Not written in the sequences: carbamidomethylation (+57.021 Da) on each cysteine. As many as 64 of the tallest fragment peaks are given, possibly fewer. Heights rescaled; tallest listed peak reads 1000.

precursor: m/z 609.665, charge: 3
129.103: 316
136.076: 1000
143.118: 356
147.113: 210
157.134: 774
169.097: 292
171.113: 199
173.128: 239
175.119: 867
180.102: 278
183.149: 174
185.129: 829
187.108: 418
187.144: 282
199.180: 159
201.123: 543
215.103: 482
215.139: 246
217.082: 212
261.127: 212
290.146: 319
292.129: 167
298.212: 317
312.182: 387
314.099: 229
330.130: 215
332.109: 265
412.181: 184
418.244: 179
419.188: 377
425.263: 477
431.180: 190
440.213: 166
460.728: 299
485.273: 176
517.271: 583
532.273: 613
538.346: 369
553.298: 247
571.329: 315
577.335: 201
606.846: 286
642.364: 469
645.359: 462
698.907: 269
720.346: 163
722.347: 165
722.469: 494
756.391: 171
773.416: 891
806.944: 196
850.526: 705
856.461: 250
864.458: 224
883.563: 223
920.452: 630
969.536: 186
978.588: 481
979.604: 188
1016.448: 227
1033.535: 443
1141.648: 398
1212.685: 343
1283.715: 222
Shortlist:
#1 VDDTLAAYQQLALLHR [confident, 99%]
Molecular formula: C81H131N23O25
Calculated mass: 1825.9686 Da
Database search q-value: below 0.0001
Neutral mass: 1825.973 Da
Labelled peaks: 136.076 is imm. Y, 175.119 is y1, 187.108 is a2, 215.103 is b2, 298.212 is int. LAL, 312.182 is y2, 314.099 is int. DDT-H2O, 330.130 is b3, 332.109 is int. DDT, 425.263 is y3, 431.180 is b4, 538.346 is y4, 571.329 is y9^2+, 606.846 is y10^2+, 642.364 is y11^2+, 698.907 is y12^2+, 722.469 is y6, 806.944 is y14^2+, 850.526 is y7, 864.458 is y15^2+, 978.588 is y8, 1141.648 is y9, 1212.685 is y10, 1283.715 is y11

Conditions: The sample: organism: Synechococcus; treatment: cyanophage infection. Peptides were generated by digestion with trypsin. Mass spectrometer Q Exactive, fragmentation HCD.